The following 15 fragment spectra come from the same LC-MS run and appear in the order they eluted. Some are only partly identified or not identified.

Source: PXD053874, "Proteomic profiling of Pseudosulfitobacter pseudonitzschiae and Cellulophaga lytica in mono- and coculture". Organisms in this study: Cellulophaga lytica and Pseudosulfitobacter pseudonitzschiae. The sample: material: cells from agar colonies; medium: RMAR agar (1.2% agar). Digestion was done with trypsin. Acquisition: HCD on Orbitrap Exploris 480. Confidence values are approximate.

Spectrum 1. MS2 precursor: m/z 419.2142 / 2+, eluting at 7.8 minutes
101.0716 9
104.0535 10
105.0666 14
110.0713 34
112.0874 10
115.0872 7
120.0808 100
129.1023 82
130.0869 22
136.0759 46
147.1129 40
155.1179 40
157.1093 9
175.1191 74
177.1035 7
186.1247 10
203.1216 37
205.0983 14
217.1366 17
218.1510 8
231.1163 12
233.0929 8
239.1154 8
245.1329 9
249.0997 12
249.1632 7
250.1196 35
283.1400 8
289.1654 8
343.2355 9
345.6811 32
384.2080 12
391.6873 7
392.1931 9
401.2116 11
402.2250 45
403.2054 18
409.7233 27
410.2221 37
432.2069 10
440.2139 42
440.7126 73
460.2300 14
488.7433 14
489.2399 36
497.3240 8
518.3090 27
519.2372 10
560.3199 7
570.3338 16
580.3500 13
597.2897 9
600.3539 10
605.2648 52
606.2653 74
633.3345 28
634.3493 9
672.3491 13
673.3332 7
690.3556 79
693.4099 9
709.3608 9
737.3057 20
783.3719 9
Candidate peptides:
1. FGDTNKR - confident, 99%
Peak annotations:
112.09 imm(R-NH3)
120.08 imm(F)
157.11 y1-H2O
175.12 y1
177.10 a2
205.10 b2
345.68 y6 2+
518.31 y4
633.33 y5
672.35 y6-H2O
673.33 y6-NH3
690.36 y6

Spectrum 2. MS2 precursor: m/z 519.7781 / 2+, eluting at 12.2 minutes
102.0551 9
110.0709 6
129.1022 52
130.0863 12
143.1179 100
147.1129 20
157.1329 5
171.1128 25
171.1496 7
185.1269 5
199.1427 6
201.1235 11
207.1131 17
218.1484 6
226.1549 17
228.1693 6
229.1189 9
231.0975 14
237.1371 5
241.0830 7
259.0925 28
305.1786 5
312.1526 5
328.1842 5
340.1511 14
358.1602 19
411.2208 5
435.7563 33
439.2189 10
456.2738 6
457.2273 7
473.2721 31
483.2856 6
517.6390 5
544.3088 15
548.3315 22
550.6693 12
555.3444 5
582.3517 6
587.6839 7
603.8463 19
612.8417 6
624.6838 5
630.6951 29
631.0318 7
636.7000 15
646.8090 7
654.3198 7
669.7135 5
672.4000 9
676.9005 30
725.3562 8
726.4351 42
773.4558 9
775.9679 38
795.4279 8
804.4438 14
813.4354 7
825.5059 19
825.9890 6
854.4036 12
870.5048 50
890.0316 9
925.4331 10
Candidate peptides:
1. SFDKTEALK - fairly confident, 90%
Peak annotations:
102.06 imm(E)
129.10 y1-H2O
130.09 y1-NH3
147.11 y1
207.11 a2
672.40 y6-NH3
804.44 y7
Probably co-isolated: AVEEVVVKEPKPTKAPASAK, 4+, precursor 520.30. Ions: b2 171.11, y2 218.15, y5 473.27, y6 544.31, y8 773.46, y9 870.50

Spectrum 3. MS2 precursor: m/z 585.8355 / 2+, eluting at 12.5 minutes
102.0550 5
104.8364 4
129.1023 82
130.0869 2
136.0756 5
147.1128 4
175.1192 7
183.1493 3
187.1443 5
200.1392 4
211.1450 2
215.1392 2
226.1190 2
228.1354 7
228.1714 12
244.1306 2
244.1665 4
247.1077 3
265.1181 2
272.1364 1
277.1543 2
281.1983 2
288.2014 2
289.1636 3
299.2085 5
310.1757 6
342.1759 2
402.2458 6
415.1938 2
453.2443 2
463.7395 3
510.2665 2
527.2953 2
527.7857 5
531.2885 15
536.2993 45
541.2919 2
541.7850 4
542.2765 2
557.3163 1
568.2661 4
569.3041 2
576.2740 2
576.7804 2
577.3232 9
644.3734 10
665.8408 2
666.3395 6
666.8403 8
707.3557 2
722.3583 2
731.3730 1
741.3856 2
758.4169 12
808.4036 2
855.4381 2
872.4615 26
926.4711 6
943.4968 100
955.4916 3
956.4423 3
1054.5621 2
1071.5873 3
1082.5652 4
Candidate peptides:
1. VKANNIELNR - confident, 99%
Peak annotations:
102.06 imm(E)
175.12 y1
200.14 int(KA)
211.15 b2-NH3
228.14 int(NI)
228.17 b2
272.14 y2-NH3
281.20 b3-H2O
289.16 y2
299.21 b3
342.18 int(NNI)
402.25 y3
463.74 y8-NH3 2+
510.27 b5-NH3
527.30 b5
527.79 y9-NH3 2+
531.29 y4
536.30 y9 2+
577.32 parent-NH3 2+
644.37 y5
741.39 y6-NH3
758.42 y6
855.44 y7-NH3
872.46 y7
926.47 y8-NH3
943.50 y8
1054.56 y9-NH3
1071.59 y9

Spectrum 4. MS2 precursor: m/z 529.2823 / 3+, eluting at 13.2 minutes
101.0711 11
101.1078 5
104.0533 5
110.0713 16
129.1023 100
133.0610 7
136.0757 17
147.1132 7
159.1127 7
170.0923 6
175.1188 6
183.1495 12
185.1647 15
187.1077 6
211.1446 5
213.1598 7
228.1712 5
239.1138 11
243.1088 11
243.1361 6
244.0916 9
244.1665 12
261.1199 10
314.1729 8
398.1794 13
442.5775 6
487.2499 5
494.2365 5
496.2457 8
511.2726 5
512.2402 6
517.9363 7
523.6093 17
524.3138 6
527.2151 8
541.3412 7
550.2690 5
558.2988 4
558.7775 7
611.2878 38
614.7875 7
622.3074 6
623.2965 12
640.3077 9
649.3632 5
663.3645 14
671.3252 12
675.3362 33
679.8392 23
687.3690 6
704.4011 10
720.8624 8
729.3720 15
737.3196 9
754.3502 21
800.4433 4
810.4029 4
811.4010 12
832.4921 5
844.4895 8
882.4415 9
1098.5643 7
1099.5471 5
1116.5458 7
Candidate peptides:
1. KVIEAYKNIEHQN - confident, 99%
Peak annotations:
101.07 imm(Q)
101.11 a1
110.07 imm(H)
133.06 y1
136.08 imm(Y)
185.16 int(VI-CO)
211.14 b2-NH3
213.16 int(VI)
228.17 b2
243.11 y2-H2O
243.14 int(IE)
244.09 y2-NH3
261.12 y2
314.17 int(IEA)
398.18 y3
494.24 int(NIEH)
523.61 parent-NH3 3+
524.31 b5-NH3
527.22 y4
541.34 b5
550.27 y9-NH3 2+
558.78 y9 2+
614.79 y10-NH3 2+
623.30 y10 2+
640.31 y5
663.36 b11 2+
671.33 y11-NH3 2+
679.84 y11 2+
687.37 b6-NH3
704.40 b6
720.86 y12-NH3 2+
729.37 y12 2+
737.32 y6-NH3
754.35 y6
832.49 b7
882.44 y7
1116.55 y9

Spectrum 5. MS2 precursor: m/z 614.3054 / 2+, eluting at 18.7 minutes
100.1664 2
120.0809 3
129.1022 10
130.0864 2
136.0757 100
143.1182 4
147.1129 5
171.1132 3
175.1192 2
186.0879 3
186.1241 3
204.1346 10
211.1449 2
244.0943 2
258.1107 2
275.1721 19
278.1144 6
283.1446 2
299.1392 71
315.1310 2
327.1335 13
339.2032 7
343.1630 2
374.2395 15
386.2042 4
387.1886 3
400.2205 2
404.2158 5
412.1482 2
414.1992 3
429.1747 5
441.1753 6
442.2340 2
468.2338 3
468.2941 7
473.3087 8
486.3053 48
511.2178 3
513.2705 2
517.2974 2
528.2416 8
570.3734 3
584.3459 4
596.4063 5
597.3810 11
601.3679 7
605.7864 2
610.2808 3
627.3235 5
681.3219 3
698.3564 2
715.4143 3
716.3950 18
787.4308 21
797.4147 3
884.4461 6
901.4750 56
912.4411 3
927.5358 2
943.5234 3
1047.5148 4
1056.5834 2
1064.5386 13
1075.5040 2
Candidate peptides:
1. YYNADQVVAGK - confident, 99%
Peak annotations:
129.10 y1-H2O
130.09 y1-NH3
136.08 imm(Y)
143.12 int(VA-CO)
147.11 y1
171.11 int(VA)
186.09 int(NA)
186.12 y2-H2O
204.13 y2
244.09 int(DQ)
275.17 y3
278.11 int(YN)
299.14 a2
315.13 int(ADQ)
327.13 b2
343.16 int(DQV)
374.24 y4
414.20 int(ADQV)
429.17 int(NADQ)
441.18 b3
442.23 y9-H2O 2+
473.31 y5
584.35 y6-NH3
601.37 y6
605.79 parent-NH3 2+
716.40 y7
787.43 y8
884.45 y9-NH3
901.48 y9
1047.51 y10-NH3
1064.54 y10

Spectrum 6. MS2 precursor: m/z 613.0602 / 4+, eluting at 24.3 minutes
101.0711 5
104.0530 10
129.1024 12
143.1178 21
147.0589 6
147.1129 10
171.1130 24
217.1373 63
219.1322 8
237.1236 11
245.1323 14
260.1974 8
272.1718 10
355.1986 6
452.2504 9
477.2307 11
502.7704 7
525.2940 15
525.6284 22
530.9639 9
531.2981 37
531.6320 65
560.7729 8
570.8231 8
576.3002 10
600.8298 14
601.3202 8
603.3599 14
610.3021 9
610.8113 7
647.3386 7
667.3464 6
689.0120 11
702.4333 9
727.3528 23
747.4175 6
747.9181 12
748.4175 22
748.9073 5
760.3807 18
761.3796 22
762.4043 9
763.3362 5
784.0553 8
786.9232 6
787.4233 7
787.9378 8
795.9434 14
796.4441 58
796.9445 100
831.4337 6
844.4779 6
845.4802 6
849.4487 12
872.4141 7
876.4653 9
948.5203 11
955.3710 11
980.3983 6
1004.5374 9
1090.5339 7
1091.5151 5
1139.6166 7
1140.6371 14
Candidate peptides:
1. VAVDSYDDRIDPVGAC[+71.0371]VGVKGSR - fairly confident, 90%
Peak annotations:
143.12 a2
171.11 b2
502.77 y10 2+
600.83 y12 2+
603.36 y6
689.01 y19 3+
702.43 y7
727.35 y20 3+
760.38 y21 3+
784.06 y22 3+
876.47 y8
1004.54 y10
1090.53 y20 2+
Probably co-isolated: TYVRLESVQNAVDQSK, 3+, precursor 612.99. Ions: y1 147.11, y4 477.23, y5 576.30, y6 647.34, y7 761.38, b7 849.45, b8 948.52

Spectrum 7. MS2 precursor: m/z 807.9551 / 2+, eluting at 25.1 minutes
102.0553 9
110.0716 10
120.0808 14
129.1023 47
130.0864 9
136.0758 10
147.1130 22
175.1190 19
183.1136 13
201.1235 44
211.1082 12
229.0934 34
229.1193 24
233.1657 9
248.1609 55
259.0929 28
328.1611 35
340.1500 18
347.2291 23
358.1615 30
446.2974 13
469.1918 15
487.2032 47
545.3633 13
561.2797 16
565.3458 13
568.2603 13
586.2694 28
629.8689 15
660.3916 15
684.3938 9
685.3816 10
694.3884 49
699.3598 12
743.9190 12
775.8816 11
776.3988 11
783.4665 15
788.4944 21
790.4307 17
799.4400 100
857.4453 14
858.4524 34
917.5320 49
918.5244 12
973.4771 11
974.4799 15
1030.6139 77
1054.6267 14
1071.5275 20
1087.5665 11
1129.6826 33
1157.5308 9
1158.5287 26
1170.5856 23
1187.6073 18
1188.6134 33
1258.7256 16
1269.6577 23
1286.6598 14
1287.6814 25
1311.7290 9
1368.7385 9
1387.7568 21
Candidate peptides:
1. FRGAEPKVEALLER - tentative, 60%
2. other - tentative, 40%
Peak annotations:
102.06 imm(E)
120.08 imm(F)
175.12 y1
561.28 b5
799.44 parent-NH3 2+
1054.63 y9
1311.73 b12

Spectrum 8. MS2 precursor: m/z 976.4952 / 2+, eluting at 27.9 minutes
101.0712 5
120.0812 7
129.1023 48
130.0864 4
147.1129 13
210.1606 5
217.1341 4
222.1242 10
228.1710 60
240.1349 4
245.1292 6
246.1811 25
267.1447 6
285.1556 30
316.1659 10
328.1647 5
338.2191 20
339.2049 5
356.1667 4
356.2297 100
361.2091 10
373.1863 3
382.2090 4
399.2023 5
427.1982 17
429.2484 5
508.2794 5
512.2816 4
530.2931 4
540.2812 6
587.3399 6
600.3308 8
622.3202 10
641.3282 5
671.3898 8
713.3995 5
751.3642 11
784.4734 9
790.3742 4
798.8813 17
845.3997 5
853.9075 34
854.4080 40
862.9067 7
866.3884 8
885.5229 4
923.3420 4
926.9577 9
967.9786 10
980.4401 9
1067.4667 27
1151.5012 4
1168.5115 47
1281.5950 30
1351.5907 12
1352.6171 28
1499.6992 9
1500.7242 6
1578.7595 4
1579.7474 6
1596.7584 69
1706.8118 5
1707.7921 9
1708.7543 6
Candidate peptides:
1. VKQPFALTSNDENFDVK - confident, 99%
Peak annotations:
101.07 imm(Q)
120.08 imm(F)
129.10 y1-H2O
130.09 y1-NH3
147.11 y1
210.16 b2-H2O
217.13 int(PF-CO)
228.17 b2
245.13 int(PF)
246.18 y2
316.17 int(PFA)
338.22 b3-H2O
339.20 b3-NH3
356.23 b3
361.21 y3
373.19 int(QPF)
429.25 int(PFAL)
508.28 y4
622.32 y5
671.39 b6
751.36 y6
784.47 b7
790.37 y14-NH3 2+
798.88 y14 2+
845.40 b15-NH3 2+
853.91 b15 2+
854.41 y15-NH3 2+
862.91 y15 2+
866.39 y7
885.52 b8
926.96 y16 2+
967.98 parent-NH3 2+
980.44 y8
1067.47 y9
1168.51 y10
1281.60 y11
1499.70 y13
1578.76 y14-H2O
1579.75 y14-NH3
1596.76 y14
1706.81 b15
1707.79 y15-NH3

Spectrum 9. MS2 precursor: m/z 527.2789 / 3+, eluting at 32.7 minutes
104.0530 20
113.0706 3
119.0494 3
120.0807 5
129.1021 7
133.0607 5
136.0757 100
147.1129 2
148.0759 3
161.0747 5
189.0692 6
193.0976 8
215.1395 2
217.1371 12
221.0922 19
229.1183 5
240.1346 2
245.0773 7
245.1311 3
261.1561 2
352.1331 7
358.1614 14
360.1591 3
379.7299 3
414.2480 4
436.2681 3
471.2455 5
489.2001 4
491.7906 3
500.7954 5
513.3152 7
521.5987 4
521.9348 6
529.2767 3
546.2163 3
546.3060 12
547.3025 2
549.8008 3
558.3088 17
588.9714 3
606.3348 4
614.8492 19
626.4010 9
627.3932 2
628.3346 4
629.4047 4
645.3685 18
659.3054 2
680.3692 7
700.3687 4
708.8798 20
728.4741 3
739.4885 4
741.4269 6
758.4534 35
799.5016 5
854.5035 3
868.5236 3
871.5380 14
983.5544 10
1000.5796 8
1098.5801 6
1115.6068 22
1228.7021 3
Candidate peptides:
1. YGMIDEILVREKN - confident, 99%
Peak annotations:
104.05 imm(M)
133.06 y1
136.08 imm(Y)
161.07 int(GM-CO)
189.07 int(GM)
193.10 a2
217.14 int(MI-CO)
221.09 b2
229.12 int(ID)
245.08 int(DE)
245.13 int(MI)
261.16 y2
352.13 b3
358.16 int(IDE)
360.16 int(MID)
379.73 y6 2+
414.25 int(REK)
436.27 y7 2+
471.25 int(IDEI)
489.20 int(MIDE)
491.79 y8-H2O 2+
500.80 y8 2+
513.32 int(VREK)
521.60 parent-NH3 3+
521.93 parent-NH3 3+ M+1
529.28 y4-NH3
558.31 y9 2+
606.33 y10-NH3 2+
614.85 y10 2+
645.37 y5
680.37 y11 2+
700.37 y12-NH3 2+
708.88 y12 2+
741.43 y6-NH3
758.45 y6
854.50 y7-NH3
871.54 y7
983.55 y8-NH3
1000.58 y8
1098.58 y9-NH3
1115.61 y9
1228.70 y10

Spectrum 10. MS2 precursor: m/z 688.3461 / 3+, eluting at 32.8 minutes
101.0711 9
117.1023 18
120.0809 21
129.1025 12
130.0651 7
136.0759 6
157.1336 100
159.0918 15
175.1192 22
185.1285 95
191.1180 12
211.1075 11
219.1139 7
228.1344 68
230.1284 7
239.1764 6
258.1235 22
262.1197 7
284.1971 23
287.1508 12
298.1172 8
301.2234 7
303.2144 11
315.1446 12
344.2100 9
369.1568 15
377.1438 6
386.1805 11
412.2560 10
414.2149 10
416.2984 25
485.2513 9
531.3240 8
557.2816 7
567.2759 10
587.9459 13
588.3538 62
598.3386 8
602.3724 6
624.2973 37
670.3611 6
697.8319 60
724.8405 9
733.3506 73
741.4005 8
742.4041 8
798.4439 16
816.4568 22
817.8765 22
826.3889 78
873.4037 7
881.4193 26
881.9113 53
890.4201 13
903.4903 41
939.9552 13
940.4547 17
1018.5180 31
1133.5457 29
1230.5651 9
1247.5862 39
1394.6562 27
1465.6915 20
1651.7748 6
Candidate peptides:
1. AIVQWAFNDDSEVGDIKR - confident, 99%
Peak annotations:
101.07 imm(Q)
120.08 imm(F)
157.13 a2
159.09 imm(W)
175.12 y1
185.13 b2
191.12 int(AF-CO)
219.11 int(AF)
228.13 int(VQ)
230.13 int(WA-CO)
258.12 int(WA)
262.12 int(FN)
284.20 b3
287.15 int(QW-CO)
303.21 y2
315.14 int(QW)
344.21 y6 2+
377.14 int(FND)
386.18 int(QWA)
412.26 b4
414.21 int(VQW)
416.30 y3
485.25 int(VQWA)
531.32 y4
567.28 y10 2+
598.34 b5
624.30 y11 2+
697.83 y12 2+
724.84 y13-NH3 2+
733.35 y13 2+
816.46 y7
817.88 y14-NH3 2+
826.39 y14 2+
881.42 y15-H2O 2+
881.91 y15-NH3 2+
890.42 y15 2+
903.49 y8
939.96 y16 2+
940.45 y16 2+ M+1
1018.52 y9
1133.55 y10
1394.66 y12
1465.69 y13
1651.77 y14

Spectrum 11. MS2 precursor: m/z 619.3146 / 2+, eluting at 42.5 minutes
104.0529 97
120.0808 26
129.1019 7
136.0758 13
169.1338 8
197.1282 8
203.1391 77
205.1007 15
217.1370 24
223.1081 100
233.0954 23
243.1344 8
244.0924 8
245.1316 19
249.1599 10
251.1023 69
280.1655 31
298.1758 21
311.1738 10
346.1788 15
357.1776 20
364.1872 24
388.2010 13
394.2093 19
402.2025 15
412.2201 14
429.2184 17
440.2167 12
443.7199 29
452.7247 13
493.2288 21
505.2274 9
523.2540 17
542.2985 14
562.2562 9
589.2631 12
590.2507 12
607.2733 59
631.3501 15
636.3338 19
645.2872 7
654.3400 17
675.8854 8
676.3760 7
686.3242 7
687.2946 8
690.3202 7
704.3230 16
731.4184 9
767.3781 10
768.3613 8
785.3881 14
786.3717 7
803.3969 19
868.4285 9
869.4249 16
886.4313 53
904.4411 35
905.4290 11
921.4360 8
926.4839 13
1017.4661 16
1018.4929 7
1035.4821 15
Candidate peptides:
1. SYIENPVTMLA - confident, 99%
Peak annotations:
104.05 imm(M)
136.08 imm(Y)
169.13 int(PV-CO)
197.13 int(PV)
203.14 y2
217.14 int(ML-CO)
223.11 a2
233.10 b2-H2O
243.13 int(IE)
244.09 int(EN)
245.13 int(ML)
251.10 b2
280.17 int(PVT-H2O)
298.18 int(PVT)
311.17 int(NPV)
346.18 b3-H2O
357.18 int(IEN)
364.19 b3
412.22 int(NPVT)
429.22 int(PVTM)
440.22 int(ENPV)
493.23 b4
542.30 int(PVTML)
589.26 b5-H2O
590.25 b5-NH3
607.27 b5
631.35 y6
687.29 b6-NH3
704.32 b6
785.39 b7-H2O
786.37 b7-NH3
803.40 b7
886.43 b8-H2O
904.44 b8
1017.47 b9-H2O
1035.48 b9

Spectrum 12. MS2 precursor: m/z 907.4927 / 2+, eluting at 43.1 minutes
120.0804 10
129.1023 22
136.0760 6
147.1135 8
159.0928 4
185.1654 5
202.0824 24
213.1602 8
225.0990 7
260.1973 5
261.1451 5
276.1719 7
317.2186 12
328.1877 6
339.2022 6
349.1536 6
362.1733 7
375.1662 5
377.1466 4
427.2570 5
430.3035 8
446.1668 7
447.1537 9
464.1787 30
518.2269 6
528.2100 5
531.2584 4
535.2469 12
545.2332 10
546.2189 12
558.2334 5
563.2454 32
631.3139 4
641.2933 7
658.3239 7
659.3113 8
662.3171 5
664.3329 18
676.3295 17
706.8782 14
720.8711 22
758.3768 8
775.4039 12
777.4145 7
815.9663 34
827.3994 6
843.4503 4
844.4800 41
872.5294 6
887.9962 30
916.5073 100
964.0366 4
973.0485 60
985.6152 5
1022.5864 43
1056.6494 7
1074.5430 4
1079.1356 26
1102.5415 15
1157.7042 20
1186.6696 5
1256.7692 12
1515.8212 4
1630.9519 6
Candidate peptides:
1. FKWFNEHLPQIILE - fairly confident, 90%
Peak annotations:
120.08 imm(F)
159.09 imm(W)
261.15 y2
276.17 b2
664.33 b10 2+
720.87 b11 2+
777.41 b12 2+
1102.54 b8

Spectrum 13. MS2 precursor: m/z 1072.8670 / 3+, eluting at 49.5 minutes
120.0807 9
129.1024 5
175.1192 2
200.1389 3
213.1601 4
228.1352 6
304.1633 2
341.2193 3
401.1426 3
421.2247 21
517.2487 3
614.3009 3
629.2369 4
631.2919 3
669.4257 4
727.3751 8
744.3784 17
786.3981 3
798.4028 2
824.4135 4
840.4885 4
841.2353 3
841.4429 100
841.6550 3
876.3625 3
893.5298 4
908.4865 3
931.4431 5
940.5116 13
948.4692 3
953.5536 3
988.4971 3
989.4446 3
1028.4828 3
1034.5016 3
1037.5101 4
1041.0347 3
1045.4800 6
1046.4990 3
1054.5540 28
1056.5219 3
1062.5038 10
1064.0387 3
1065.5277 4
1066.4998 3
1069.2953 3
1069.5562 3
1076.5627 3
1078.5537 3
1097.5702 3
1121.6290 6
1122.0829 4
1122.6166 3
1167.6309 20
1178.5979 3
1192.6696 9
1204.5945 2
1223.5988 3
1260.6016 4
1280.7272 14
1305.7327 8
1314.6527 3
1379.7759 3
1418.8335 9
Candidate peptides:
1. AIMNSNLGFNPMNNGDFVIINVPPLTEER - fairly confident, 90%
Peak annotations:
120.08 imm(F)
175.12 y1
200.14 int(NL-CO)
213.16 int(VI)
228.14 int(NL)
304.16 y2
341.22 int(IIN)
401.14 int(NNGD)
421.22 y7 2+
517.25 b5
629.24 int(PMNNGD)
631.29 b6
727.38 y6-NH3
744.38 b7
824.41 y7-NH3
841.44 y7
931.44 b9-NH3
940.51 y8
948.47 b9
1037.51 y9-NH3
1045.48 b10-NH3
1054.55 y9
1062.50 b10
1167.63 y10
1280.73 y11
1379.78 y12

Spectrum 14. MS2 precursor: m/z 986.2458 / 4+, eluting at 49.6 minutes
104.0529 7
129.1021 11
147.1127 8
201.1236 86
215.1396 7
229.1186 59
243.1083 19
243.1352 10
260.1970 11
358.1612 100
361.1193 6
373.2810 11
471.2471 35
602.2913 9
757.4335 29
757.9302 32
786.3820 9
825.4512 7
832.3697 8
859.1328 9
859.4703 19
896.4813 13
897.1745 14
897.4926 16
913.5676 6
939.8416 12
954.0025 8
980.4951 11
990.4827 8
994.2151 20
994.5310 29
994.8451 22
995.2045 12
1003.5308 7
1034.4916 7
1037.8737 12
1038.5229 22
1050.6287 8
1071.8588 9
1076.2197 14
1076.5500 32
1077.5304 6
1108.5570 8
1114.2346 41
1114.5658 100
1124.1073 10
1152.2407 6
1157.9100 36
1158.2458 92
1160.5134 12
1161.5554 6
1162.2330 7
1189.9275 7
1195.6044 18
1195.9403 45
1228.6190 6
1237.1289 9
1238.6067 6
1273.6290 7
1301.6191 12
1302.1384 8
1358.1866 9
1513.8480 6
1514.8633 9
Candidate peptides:
1. DLELMNDMYEITRLQAVDMFPQTHHVENVVLLK - confident, 99%
Peak annotations:
104.05 imm(M)
129.10 y1-H2O
147.11 y1
201.12 a2
215.14 int(IT)
229.12 b2
243.14 int(LE)
260.20 y2
358.16 b3
361.12 int(MND)
373.28 y3
471.25 b4
602.29 b5
757.43 y13 2+
757.93 y13 2+ M+1
825.45 y21 3+
859.13 y22 3+
859.47 y22 3+ M+1
896.48 y15 2+
913.57 y8
939.84 y24 3+
954.00 y16 2+
994.53 y17-H2O 2+
1003.53 y17 2+
1037.87 y26 3+
1050.63 y9
1076.22 y27 3+
1076.55 y27 3+ M+1
1114.23 y28 3+
1114.57 y28 3+ M+1
1157.91 y29 3+
1158.25 y29 3+ M+1
1195.60 y30 3+
1195.94 y30 3+ M+1
1513.85 y13
1514.86 y13 M+1

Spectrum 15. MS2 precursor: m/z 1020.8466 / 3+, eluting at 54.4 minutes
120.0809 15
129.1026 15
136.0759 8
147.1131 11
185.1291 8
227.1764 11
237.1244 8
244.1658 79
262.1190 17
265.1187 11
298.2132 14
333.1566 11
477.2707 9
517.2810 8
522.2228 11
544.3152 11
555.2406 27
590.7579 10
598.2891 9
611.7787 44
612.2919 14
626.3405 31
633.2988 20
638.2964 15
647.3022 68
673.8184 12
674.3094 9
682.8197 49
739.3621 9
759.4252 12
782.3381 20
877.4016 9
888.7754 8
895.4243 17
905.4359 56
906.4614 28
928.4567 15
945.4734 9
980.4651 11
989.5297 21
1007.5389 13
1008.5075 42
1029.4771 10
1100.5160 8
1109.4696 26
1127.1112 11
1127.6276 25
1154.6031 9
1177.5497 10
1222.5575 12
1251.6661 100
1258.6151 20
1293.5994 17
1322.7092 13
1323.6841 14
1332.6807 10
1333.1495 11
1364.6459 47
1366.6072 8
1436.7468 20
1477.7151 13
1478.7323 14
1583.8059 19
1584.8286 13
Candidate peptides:
1. YTAADKNSEELAAIFNAPFTFSSDLIPK - confident, 99%
Peak annotations:
120.08 imm(F)
129.10 y1-H2O
136.08 imm(Y)
147.11 y1
185.13 int(LA)
227.18 int(LI)
237.12 a2
244.17 y2
262.12 int(FN)
265.12 b2
333.16 int(FNA)
522.22 b5
555.24 b10 2+
611.78 b11 2+
626.34 y11 2+
638.30 b12-H2O 2+
647.30 b12 2+
673.82 b13-H2O 2+
674.31 b13-NH3 2+
682.82 b13 2+
739.36 b14 2+
759.43 y7
905.44 b17 2+
989.53 y9-H2O
1007.54 y9
1109.47 b10
1154.60 y10
1222.56 b11
1251.67 y11
1293.60 b12
1322.71 y12
1364.65 b13
1436.75 y13
1477.72 b14
1583.81 y14